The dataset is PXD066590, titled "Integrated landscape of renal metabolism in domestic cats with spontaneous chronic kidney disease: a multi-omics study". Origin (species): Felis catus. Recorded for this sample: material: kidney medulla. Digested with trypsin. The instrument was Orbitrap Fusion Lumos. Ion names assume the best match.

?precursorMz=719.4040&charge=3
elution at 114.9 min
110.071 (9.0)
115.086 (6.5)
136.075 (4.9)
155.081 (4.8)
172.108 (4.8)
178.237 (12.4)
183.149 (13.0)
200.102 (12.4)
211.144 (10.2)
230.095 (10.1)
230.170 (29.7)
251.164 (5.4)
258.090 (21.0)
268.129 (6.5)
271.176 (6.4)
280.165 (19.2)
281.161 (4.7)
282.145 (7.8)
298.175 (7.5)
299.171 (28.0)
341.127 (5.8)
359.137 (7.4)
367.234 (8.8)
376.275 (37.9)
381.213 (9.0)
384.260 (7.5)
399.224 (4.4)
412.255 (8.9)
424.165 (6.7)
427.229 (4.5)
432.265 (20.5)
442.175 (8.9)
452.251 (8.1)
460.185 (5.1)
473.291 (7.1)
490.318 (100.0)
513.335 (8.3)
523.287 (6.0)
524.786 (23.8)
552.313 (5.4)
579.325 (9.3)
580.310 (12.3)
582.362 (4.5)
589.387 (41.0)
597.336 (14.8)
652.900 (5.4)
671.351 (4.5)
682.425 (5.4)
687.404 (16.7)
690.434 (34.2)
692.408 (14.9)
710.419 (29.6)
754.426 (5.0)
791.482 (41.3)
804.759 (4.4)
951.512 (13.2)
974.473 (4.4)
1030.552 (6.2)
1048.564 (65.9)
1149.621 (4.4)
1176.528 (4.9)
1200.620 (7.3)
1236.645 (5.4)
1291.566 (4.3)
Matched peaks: 172.108 (a_2); 183.149 (internal LP-CO); 200.102 (b_2); 211.144 (internal LP); 230.095 (internal PC[+57.0215]-CO); 230.170 (tag ion); 258.090 (internal PC[+57.0215]); 271.176 (a_3); 280.165 (internal PLS-H2O); 281.161 (b_3-H2O); 282.145 (b_3-NH3); 298.175 (internal PLS); 299.171 (b_3); 341.127 (internal TPC[+57.0215]-H2O); 359.137 (internal TPC[+57.0215]); 376.275 (y_1); 384.260 (a_4); 399.224 (internal PLST); 412.255 (b_4); 452.251 (b_5-NH3); 460.185 (internal TPC[+57.0215]T); 473.291 (y_2-NH3); 490.318 (y_2); 523.287 (b_6-NH3); 524.786 (y_7++); 579.325 (b_7-H2O); 580.310 (b_7-NH3); 589.387 (y_3); 597.336 (b_7); 682.425 (a_8); 690.434 (y_4); 692.408 (b_8-H2O); 710.419 (b_8); 791.482 (y_5); 951.512 (y_6); 1030.552 (y_7-H2O); 1048.564 (y_7); 1149.621 (y_8); 1236.645 (y_9)
Match: QAVLGAGLPLSTPC[+57.0215]TTVNK[+229.1629] (confidence 0.99)
Modified residues: carbamidomethylation on C14 and a TMT 6/10/11-plex tag on K19; Elemental formula: C91[13C]4H163N24[15N]O29S; Error: +1.3 ppm; Intensity explained: 79%; Bond coverage: 14 of 18; Residues whose order the peaks leave open: Q1-A2, G5-G7, P9-L10